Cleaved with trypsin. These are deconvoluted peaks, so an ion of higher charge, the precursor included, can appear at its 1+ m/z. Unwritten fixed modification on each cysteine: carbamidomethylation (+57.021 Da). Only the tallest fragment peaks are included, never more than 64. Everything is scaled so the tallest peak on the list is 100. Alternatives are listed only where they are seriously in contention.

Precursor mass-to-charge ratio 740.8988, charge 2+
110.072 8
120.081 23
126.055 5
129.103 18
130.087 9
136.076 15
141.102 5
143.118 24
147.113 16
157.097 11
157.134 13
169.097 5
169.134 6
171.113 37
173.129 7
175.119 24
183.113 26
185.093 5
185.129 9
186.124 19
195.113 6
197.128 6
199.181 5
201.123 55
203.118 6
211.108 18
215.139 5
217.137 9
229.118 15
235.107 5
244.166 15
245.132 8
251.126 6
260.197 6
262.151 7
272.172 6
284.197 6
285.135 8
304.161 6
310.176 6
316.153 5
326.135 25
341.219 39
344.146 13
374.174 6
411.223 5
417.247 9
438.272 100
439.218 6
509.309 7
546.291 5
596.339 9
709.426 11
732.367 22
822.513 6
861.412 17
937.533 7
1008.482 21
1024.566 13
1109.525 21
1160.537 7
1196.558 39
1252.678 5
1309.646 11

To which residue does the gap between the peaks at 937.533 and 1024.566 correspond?
The step is 87.033; serine (S) has residue mass 87.032 and matches it.

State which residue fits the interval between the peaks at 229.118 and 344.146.
The separation is 115.028, consistent with aspartate (D) at residue mass 115.027.

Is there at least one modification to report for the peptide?
Nope.

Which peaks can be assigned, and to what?
129.103 [y_1-H2O] | 130.087 [y_1-NH3] | 141.102 [AP-CO internal] | 147.113 [y_1] | 169.097 [AP internal] | 195.113 [PP internal] | 201.123 [a_2] | 211.108 [b_2-H2O] | 229.118 [b_2] | 244.166 [y_2] | 316.153 [a_3] | 326.135 [b_3-H2O] | 341.219 [y_3] | 344.146 [b_3] | 438.272 [y_4] | 439.218 [b_4-H2O] | 509.309 [y_5] | 596.339 [y_6] | 709.426 [y_7] | 822.513 [y_8] | 937.533 [y_9] | 1024.566 [y_10] | 1252.678 [y_12]

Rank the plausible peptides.
EVDLSDILSAPPPK, probability 99%

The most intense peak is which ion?
m/z 438.272 is y_4: the last 4 residues (PPPK), charge 1+.